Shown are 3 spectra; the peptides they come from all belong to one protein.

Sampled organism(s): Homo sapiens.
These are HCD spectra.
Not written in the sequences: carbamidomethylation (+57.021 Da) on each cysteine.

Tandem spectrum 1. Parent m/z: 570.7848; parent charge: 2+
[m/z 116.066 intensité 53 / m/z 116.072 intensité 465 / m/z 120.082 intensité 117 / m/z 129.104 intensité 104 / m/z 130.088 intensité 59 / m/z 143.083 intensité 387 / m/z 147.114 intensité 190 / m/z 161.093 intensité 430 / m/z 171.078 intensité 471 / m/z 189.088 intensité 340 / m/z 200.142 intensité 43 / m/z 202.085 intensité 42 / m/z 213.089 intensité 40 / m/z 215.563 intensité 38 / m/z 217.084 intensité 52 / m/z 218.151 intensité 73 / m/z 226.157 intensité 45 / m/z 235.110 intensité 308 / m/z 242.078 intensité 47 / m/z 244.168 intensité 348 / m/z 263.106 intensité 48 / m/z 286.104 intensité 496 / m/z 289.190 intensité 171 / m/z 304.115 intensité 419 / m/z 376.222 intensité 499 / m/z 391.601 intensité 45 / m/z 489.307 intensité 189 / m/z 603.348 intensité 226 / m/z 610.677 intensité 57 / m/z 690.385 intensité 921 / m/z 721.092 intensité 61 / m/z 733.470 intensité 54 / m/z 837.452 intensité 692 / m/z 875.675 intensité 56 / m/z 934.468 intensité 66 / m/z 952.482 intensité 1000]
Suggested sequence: STDFSNISAAK
Conf.: near certain, 99%
Other possibilities: none
Marked peaks: 147.11 = y1; 218.15 = y2; 289.19 = y3; 376.22 = y4; 489.31 = y5; 603.35 = y6; 690.39 = y7; 837.45 = y8; 952.48 = y9; 189.09 = b2; 304.12 = b3; 129.10 = y1-H2O; 130.09 = y1-NH3; 200.14 = y2-H2O; 934.47 = y9-H2O; 171.08 = b2-H2O; 286.10 = b3-H2O; 161.09 = a2; 143.08 = internal AA; 202.09 = internal SN; 217.08 = internal TD; 235.11 = internal FS; 263.11 = internal DF; 120.08 = imm F

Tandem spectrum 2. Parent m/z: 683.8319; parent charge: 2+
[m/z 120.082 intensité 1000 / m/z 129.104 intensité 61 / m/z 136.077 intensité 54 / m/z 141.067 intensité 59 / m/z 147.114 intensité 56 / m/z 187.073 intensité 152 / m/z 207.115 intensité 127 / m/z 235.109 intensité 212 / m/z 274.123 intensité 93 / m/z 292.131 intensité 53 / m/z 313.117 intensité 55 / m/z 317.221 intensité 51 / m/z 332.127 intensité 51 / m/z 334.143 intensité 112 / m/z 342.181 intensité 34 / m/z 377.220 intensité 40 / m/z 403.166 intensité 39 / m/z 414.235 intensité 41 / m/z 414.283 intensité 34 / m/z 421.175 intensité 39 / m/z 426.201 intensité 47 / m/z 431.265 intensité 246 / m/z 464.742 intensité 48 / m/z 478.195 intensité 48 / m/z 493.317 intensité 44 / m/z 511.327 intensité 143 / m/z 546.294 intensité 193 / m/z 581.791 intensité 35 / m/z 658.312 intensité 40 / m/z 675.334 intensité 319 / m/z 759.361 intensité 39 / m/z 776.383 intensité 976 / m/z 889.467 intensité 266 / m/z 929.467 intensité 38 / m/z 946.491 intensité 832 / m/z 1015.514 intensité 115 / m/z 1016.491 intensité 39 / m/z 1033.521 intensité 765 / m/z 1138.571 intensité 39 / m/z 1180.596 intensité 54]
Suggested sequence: ADFSGLTEDNGLK
Conf.: near certain, 99%
Other possibilities: none
Marked peaks: 147.11 = y1; 317.22 = y3; 431.27 = y4; 546.29 = y5; 675.33 = y6; 776.38 = y7; 889.47 = y8; 946.49 = y9; 1033.52 = y10; 1180.60 = y11; 187.07 = b2; 334.14 = b3; 421.18 = b4; 478.20 = b5; 129.10 = y1-H2O; 414.24 = y4-NH3; 658.31 = y6-NH3; 759.36 = y7-NH3; 929.47 = y9-NH3; 464.74 = y9-H2O^2+; 1015.51 = y10-H2O; 1016.49 = y10-NH3; 581.79 = y11-H2O^2+; 403.17 = b4-H2O; 207.12 = internal FS-CO; 235.11 = internal FS; 274.12 = internal FSG-H2O; 292.13 = internal FSG; 120.08 = imm F

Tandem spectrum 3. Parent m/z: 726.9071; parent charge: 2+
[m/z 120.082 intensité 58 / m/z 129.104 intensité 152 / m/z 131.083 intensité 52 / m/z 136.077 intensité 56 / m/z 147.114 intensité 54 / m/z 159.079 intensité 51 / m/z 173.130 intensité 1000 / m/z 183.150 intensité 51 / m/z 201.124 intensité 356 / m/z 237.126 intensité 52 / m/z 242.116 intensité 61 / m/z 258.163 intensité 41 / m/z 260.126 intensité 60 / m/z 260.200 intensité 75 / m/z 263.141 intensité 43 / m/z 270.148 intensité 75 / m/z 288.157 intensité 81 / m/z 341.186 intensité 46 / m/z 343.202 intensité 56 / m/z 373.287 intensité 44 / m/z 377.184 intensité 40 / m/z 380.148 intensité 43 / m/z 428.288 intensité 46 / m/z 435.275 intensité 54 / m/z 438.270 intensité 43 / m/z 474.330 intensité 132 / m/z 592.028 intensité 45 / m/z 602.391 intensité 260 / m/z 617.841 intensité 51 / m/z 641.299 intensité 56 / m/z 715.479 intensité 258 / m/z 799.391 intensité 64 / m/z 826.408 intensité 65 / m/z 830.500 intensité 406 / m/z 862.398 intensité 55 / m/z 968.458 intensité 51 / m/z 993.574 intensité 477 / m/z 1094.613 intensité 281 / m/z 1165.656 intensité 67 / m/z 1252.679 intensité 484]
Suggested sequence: SISATYDLGATLLK
Conf.: near certain, 99%
Other possibilities: none
Marked peaks: 147.11 = y1; 260.20 = y2; 373.29 = y3; 474.33 = y4; 602.39 = y6; 715.48 = y7; 830.50 = y8; 993.57 = y9; 1094.61 = y10; 1165.66 = y11; 1252.68 = y12; 201.12 = b2; 288.16 = b3; 129.10 = y1-H2O; 617.84 = y12-H2O^2+; 270.15 = b3-H2O; 341.19 = b4-H2O; 173.13 = a2; 131.08 = internal SA-CO; 159.08 = internal SA; 242.12 = internal SAT-H2O; 260.13 = internal SAT; 343.20 = internal LGAT; 380.15 = internal TYD; 136.08 = imm Y

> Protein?
Thyroxine-binding globulin (SERPINA7, P05543).

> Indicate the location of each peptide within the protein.
STDFSNISAAK (160-170), SISATYDLGATLLK (309-322), ADFSGLTEDNGLK (333-345).

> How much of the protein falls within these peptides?
They account for 38 of the protein's 415 residues (9%).